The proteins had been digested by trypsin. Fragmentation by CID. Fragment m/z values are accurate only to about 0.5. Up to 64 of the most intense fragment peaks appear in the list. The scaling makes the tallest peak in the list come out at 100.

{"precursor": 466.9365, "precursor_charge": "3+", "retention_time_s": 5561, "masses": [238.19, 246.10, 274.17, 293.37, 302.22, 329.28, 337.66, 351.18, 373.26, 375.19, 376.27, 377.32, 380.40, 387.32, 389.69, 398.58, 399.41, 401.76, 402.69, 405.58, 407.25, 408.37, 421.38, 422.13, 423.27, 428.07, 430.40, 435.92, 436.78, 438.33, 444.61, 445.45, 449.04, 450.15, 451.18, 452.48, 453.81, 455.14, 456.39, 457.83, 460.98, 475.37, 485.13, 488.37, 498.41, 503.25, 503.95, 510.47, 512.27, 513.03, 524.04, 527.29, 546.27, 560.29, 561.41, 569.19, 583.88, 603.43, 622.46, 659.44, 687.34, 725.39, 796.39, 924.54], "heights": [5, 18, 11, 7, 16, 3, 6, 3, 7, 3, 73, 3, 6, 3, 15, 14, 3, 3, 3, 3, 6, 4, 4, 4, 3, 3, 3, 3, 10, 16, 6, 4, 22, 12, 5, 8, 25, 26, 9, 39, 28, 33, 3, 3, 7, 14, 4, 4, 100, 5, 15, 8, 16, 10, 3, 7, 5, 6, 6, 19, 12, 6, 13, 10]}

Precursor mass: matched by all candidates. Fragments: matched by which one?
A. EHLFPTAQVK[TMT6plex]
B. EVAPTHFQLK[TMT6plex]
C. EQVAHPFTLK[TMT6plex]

A = EHLFPTAQVK[TMT6plex].

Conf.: 0.98
Identified fragments: [(376.27, "y1"), (475.37, "y2"), (603.43, "y3"), (302.22, "y3++"), (436.78, "y6++"), (510.47, "y7++"), (527.29, "b4"), (725.39, "b6"), (796.39, "b7"), (398.58, "b7++"), (924.54, "b8"), (512.27, "b9++"), (389.69, "b7-H2O++"), (453.81, "b8-H2O++"), (503.25, "b9-H2O++"), (460.98, "p-H2O+++"), (377.32, "y1 M+1")]